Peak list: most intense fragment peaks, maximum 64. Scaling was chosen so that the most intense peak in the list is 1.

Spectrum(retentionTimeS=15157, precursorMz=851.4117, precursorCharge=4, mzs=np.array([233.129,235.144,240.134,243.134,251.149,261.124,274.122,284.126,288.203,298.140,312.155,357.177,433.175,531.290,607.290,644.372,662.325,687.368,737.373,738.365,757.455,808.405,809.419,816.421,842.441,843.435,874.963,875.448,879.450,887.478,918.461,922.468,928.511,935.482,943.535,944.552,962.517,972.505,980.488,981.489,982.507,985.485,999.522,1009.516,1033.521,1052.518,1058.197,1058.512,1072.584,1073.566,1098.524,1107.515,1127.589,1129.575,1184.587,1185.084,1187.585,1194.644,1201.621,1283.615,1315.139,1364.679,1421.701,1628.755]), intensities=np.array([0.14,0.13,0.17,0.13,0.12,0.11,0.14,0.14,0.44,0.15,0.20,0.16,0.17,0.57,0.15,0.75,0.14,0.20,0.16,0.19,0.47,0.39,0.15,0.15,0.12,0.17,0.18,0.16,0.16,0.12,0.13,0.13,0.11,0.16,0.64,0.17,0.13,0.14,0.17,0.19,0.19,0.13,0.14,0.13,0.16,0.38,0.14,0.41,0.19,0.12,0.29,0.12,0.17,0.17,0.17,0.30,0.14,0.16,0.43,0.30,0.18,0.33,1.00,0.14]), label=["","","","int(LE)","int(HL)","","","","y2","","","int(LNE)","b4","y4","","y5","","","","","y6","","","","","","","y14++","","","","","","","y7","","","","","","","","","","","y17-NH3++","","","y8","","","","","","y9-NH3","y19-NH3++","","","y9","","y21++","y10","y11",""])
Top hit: MVSDINNGWQHLEQ(deam)AEKGYEEWLLNEIR (long shot, 30%); alternatively MVSDINN(deam)GWQHLEQAEKGYEEWLLNEIR (long shot, 20%); alternatively MVSDINNGWQHLEQAEKGYEEWLLNEIR isolated at M+1 (long shot, 20%); alternatively MVSDINNGWQ(deam)HLEQAEKGYEEWLLNEIR (long shot, 15%)
Species: Homo sapiens

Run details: Sample species: Homo sapiens. Sample conditions: material: colon mucosa biopsy; clinical group: rheumatoid arthritis, gastrointestinal healthy; method: label-free LC-MS/MS, Q Exactive Plus, positive DDA. Peptides were produced with trypsin as the protease. The experiment used HCD for fragmentation.